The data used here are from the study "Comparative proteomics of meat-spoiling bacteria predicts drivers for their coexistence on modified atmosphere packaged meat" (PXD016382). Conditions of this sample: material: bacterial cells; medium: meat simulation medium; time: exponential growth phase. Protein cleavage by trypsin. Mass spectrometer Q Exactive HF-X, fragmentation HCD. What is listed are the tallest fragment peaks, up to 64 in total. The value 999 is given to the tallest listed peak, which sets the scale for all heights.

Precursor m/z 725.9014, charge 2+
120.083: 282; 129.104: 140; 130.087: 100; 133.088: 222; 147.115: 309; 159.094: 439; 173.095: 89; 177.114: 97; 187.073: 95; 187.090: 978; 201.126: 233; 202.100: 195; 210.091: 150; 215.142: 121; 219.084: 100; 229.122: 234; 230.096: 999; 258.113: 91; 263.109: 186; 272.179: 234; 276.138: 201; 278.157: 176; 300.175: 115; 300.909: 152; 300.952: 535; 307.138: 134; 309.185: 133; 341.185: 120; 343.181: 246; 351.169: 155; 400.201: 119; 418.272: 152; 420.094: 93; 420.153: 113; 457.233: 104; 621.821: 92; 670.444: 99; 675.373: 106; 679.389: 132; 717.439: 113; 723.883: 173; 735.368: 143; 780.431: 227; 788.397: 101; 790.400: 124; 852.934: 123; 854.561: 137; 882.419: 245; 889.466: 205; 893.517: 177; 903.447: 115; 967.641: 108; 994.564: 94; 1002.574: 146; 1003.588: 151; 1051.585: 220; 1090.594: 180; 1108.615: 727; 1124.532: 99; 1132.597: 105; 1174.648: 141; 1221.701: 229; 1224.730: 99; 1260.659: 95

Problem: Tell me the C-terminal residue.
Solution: Lysine, written K.

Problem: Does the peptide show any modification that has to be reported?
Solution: Yes, this peptide carries carbamylation on the N-terminus.

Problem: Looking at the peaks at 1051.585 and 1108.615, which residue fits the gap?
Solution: The match is glycine (G): gap 57.030, residue mass 57.021.

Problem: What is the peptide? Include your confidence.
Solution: (carb)-WLGGTLTNFGTIK
Est. probability: 0.85
Other candidates: none found

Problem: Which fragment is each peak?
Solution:
  147.115 y1
  418.272 y4
  679.389 y6
  780.431 y7
  893.517 y8
  994.564 y9
  1051.585 y10
  1108.615 y11
  1221.701 y12
  230.096 b1
  343.181 b2
  400.201 b3
  457.233 b4
  129.104 y1-18
  130.087 y1-17
  1090.594 y11-18
  202.100 a1
  120.083 F immonium
  159.094 W immonium